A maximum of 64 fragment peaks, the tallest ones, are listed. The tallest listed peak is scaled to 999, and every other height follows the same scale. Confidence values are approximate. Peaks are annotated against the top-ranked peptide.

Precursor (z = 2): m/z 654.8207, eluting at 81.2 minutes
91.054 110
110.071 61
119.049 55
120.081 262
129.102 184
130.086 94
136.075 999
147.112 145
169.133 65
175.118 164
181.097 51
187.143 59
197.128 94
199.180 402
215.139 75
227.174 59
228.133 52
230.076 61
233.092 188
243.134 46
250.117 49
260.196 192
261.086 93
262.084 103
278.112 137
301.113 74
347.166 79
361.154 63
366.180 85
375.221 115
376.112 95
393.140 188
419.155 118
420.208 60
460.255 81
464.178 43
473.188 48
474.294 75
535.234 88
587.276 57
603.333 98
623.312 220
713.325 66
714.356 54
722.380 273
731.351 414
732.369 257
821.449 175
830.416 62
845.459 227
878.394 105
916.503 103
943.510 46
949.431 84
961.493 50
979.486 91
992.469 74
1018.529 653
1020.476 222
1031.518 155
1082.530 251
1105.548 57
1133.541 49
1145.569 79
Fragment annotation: 147.112 [y1]; 260.196 [y2]; 375.221 [y3]; 474.294 [y4]; 603.333 [y5]; 732.369 [y6]; 845.459 [y7]; 916.503 [y8]; 1031.518 [y9]; 1145.569 [y10]; 278.112 [b2]; 393.140 [b3]; 464.178 [b4]; 129.102 [y1-H2O]; 130.086 [y1-NH3]; 714.356 [y6-H2O]; 261.086 [b2-NH3]; 376.112 [b3-NH3]; 250.117 [a2]; 301.113 [internal-NDA]; 473.188 [internal-EEVD]; 136.075 [Y immonium]
Possible peptides:
* YNDALEEVDLK	99%
Modified residues: none
Precursor mass error: +1.8 ppm
Bond coverage: 10 of 10
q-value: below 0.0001
From protein: Endoplasmic reticulum transmembrane protein (MEDL_29477, A0A8S3S1G2)
Position in protein: 54-64
Species: Mytilus edulis
Observed mass: 1307.627 Da

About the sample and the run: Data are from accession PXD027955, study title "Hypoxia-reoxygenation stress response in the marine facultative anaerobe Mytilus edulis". The sample was obtained from Mytilus edulis. Recorded for this sample: material: digestive gland mitochondria; extract: phosphoprotein enrichment; treatment: normoxic control. Cleavage enzyme: trypsin. The mass spectrometer used for acquisition was Q Exactive.